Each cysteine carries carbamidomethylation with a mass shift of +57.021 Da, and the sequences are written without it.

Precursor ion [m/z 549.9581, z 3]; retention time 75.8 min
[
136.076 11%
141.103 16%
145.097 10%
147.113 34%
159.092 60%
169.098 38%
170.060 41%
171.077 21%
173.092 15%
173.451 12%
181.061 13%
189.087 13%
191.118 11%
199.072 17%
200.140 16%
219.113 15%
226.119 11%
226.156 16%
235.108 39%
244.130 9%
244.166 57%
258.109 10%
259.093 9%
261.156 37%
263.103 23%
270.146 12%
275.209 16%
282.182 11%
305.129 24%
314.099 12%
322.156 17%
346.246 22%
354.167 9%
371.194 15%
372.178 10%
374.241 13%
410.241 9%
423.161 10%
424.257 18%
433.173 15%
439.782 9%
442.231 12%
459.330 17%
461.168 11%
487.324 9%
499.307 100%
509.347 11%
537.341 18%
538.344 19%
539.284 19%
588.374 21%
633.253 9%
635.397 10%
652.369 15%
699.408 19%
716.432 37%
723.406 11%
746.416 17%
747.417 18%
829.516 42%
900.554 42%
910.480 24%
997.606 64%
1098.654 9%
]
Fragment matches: {"y(1)": 147.113, "y(2)": 275.209, "y(3)": 346.246, "y(4)": 459.330, "y(5)": 588.374, "y(6)": 716.432, "y(7)": 829.516, "y(8)": 900.554, "y(9)": 997.606, "y(9)++": 499.307, "y(10)": 1098.654, "y(6)-NH3": 699.408, "b(2)-H2O": 199.072, "b(3)-H2O": 314.099, "b(4)-H2O": 461.168, "b(6)-H2O": 633.253, "a(2)": 189.087, "int. ATP": 270.146, "int. PAI": 282.182, "int. IQE": 371.194, "int. PAIQ": 410.241, "int. AIQE": 442.231, "int. PAIQE": 539.284, "int. PAIQEI": 652.369}
Candidates:
* ESDFATPAIQEIAKK - very strong, 99%
PTMs: none
Molecular formula: C73H118N18O25
Calculated mass: 1646.8516 Da
Precursor error: +0.6 ppm
Intensity explained: 43%
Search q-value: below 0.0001
Source protein: Urocanate reductase (HMPREF0397_1462, D5RE27)
Species: Fusobacterium nucleatum
Observed mass: 1646.852 Da
Stretches of unproven order: E1-A5

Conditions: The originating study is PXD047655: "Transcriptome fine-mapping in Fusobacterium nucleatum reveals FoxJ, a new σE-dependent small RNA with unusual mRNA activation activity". The analysed material came from Fusobacterium nucleatum subsp. nucleatum ATCC 23726. Conditions of this sample: strain: ATCC 23726; material: cells; genome: NZ_CP028109.1. Protease used: trypsin. Acquisition details: instrument Orbitrap Fusion, fragmentation HCD.